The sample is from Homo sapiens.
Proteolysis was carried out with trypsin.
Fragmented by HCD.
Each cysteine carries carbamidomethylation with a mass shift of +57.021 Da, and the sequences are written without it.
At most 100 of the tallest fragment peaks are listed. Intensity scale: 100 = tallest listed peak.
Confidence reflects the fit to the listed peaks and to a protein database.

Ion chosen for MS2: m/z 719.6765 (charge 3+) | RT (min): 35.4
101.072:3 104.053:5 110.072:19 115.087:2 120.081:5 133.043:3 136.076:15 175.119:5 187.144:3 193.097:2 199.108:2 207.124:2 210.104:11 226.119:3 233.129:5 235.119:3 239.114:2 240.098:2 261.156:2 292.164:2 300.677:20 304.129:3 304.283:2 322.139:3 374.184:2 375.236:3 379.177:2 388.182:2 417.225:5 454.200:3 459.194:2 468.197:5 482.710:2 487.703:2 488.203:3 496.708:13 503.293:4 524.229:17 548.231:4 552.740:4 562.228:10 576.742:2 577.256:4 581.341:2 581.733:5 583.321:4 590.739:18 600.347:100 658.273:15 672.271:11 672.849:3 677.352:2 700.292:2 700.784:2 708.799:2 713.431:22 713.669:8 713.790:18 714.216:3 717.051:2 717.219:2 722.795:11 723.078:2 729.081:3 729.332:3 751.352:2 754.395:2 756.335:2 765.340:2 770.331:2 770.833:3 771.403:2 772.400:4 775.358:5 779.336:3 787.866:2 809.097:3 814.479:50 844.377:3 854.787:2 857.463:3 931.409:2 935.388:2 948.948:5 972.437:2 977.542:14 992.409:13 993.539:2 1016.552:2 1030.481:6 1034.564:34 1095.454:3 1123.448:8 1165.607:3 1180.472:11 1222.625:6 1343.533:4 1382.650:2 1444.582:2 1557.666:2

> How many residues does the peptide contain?
18 amino acid residues.

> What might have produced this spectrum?
PYRCPTCGMGYTLPQSLR
ID confidence: high

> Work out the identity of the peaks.
101.07 = immonium Q | 104.05 = immonium M | 133.04 = immonium C(cam) | 136.08 = immonium Y | 175.12 = y1 | 199.11 = PT internal | 226.12 = PQ internal | 233.13 = a2 | 292.16 = y5-NH3^2 | 300.68 = y5^2 | 304.13 = GYT-H2O internal | 322.14 = GYT internal | 375.24 = y3 | 379.18 = b6-H2O^2 | 388.18 = b6^2 | 417.23 = b3 | 459.19 = b7-H2O^2 | 468.20 = b7^2 | 487.70 = b8-H2O^2 | 488.20 = b8-H2O^2+i | 496.71 = b8^2 | 503.29 = y4 | 562.23 = b9^2 | 577.26 = b4 | 581.73 = b10-H2O^2 | 583.32 = y5-NH3 | 590.74 = b10^2 | 600.35 = y5 | 672.27 = b11^2 | 713.43 = y6 | 713.67 = parent-H2O^3 | 713.79 = b12-H2O^2 | 722.80 = b12^2 | 770.33 = b13-H2O^2 | 770.83 = b13-H2O^2+i | 775.36 = b6 | 779.34 = b13^2 | 814.48 = y7 | 935.39 = b7 | 948.95 = y16^2 | 977.54 = y8 | 992.41 = b8 | 1016.55 = y9-H2O | 1030.48 = y17^2 | 1034.56 = y9 | 1095.45 = a9 | 1123.45 = b9 | 1165.61 = y10 | 1180.47 = b10 | 1222.63 = y11 | 1343.53 = b11 | 1382.65 = y12 | 1444.58 = b12 | 1557.67 = b13

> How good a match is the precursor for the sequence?
The computed m/z is 719.6728; the error is therefore +5.2 ppm.

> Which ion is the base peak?
The peak at m/z 600.347 is the ion y5, which here means the last 5 residues (PQSLR), charge 1+.

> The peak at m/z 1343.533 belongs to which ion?
m/z 1343.533 is b11: the first 11 residues (PYRCPTCGMGY), charge 1+.

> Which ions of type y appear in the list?
y1, y3, y4, y5, y6, y7, y8, y9, y10, y11, y12, y16 and y17.